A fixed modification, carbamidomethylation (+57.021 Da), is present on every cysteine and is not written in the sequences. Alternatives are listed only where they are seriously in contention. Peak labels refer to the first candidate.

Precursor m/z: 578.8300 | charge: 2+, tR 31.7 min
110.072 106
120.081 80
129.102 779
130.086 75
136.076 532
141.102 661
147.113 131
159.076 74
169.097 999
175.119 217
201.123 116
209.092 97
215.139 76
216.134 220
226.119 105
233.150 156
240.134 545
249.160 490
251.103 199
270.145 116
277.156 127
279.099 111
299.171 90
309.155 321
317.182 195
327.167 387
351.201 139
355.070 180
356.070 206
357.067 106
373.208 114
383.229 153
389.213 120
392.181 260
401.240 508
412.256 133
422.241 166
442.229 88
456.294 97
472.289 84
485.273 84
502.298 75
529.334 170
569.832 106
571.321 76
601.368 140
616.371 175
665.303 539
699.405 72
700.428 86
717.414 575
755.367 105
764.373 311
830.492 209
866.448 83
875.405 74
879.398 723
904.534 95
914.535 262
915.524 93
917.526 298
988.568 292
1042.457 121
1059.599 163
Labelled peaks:
141.102: a2
159.076: internal AS
169.097: b2
201.123: internal SI
215.139: y2-18
216.134: internal SK
233.150: y2
240.134: b3
270.145: internal PAT
299.171: a4
309.155: b4-18
317.182: internal TSK
327.167: b4
373.208: internal ASIT
383.229: y4-18
401.240: y4
422.241: b5-18
529.334: y5
569.832: precursor-18^2+
616.371: y6
699.405: y7-18
717.414: y7
830.492: y8
917.526: y9
988.568: y10
1059.599: y11
Proposed peptide: PAASITSKPATL, probability 90%
Modifications: none | Precursor error: -3.9 ppm | Cleavages seen: 9 of 11 | Protein: BUB3-interacting and GLEBS motif-containing protein ZNF207 (ZNF207, O43670) | Neutral mass: 1155.645 Da

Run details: The analysed material came from Homo sapiens. Fragmentation was carried out by HCD.